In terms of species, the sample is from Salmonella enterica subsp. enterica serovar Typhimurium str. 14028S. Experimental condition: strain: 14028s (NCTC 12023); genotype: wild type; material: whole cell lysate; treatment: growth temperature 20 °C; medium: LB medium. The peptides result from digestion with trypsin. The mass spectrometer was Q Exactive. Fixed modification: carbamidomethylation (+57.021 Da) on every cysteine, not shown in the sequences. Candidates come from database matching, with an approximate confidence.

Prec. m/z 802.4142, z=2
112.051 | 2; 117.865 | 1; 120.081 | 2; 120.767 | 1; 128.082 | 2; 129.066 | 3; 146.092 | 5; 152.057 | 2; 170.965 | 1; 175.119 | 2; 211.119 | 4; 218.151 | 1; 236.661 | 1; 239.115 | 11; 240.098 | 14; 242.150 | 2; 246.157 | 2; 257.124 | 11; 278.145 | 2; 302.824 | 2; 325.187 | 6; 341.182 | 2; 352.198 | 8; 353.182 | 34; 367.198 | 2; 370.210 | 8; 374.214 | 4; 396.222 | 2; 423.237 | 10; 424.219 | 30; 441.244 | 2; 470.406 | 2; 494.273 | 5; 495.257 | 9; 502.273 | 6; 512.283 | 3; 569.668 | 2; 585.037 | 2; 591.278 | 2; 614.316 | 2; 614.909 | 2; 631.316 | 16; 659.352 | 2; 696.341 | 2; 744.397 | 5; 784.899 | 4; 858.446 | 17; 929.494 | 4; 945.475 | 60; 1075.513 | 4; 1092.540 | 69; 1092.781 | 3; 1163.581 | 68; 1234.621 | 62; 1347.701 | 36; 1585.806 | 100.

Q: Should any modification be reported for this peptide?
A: None to report.

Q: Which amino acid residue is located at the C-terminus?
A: R, arginine.

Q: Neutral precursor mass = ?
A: The expression (m/z − 1.00728) × 2 evaluates to 1602.814 Da.

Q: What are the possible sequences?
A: QQLAAFSNIEQQAR, 99%

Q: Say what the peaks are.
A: y9 (1092.540), y10 (1163.581), y11 (1234.621), y8 (945.475), y12 (1347.701), b3-NH3 (353.182), b4-NH3 (424.219), y7 (858.446), y5 (631.316), b2-NH3 (240.098), b2 (257.124), b2-H2O (239.115), b4-H2O (423.237), b5-NH3 (495.257), b3 (370.210), b3-H2O (352.198), y4 (502.273), y6 (744.397), b5-H2O (494.273), y9-NH3 (1075.513), y3 (374.214), b5 (512.283), y1 (175.119), b4 (441.244), imm. F (120.081), y2 (246.157), b6 (659.352), int(QL) (242.150)

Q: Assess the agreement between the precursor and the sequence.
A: Error in ppm: +1.5 (calculated m/z 802.4130).

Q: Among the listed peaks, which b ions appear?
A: b2, b3, b4, b5 and b6.

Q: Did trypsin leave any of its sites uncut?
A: No site was missed.

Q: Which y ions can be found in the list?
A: y1, y2, y3, y4, y5, y6, y7, y8, y9, y10, y11 and y12.